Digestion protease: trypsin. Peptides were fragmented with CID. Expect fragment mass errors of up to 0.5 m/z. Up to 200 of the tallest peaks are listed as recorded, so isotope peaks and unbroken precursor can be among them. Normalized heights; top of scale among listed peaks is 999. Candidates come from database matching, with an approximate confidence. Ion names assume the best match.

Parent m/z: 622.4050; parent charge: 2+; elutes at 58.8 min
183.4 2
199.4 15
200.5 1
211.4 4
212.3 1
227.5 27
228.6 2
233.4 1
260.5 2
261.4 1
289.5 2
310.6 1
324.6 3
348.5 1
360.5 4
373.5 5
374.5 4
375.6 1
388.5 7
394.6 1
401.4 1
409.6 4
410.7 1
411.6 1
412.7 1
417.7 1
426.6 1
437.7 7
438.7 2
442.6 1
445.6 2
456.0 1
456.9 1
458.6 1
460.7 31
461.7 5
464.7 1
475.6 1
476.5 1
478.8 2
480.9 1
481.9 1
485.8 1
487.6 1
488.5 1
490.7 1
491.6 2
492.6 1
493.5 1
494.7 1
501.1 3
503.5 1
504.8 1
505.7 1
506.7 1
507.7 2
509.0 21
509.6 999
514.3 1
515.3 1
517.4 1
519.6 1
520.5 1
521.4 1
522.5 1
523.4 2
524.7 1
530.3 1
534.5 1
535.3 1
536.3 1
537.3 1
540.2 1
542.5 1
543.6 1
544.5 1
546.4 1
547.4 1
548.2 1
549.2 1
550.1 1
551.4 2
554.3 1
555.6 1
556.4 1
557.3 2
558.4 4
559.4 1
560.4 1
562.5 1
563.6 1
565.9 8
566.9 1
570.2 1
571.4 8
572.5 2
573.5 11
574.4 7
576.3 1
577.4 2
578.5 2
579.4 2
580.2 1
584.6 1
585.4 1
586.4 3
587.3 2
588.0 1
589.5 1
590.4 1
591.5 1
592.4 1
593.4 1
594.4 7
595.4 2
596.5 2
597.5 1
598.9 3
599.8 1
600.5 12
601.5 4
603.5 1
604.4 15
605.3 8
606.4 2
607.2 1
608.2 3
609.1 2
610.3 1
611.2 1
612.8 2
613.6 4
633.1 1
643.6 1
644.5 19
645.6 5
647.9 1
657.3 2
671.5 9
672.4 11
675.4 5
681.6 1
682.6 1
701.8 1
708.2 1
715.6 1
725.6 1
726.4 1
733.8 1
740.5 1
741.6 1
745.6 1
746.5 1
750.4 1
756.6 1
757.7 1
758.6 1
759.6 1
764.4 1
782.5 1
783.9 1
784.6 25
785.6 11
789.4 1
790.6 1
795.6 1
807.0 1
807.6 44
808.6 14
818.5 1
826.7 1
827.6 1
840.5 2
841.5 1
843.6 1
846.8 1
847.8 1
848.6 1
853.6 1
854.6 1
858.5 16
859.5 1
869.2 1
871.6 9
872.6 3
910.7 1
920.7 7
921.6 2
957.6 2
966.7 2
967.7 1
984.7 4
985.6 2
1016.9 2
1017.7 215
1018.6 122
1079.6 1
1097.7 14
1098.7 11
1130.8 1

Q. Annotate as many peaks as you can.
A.
  509.6 y9(2+)
  784.6 b7
  785.6 b7 iso1
  807.6 y7
  808.6 y7 iso1
  1017.7 y9
  1018.6 y9 iso1

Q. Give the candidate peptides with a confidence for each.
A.
  LLPLYALSLLK [confident, 99%]

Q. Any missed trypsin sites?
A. None.

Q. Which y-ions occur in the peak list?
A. y7 and y9.

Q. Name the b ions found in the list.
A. b7.

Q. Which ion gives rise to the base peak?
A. m/z 509.6: y9(2+), the last 9 residues (PLYALSLLK), charge 2+.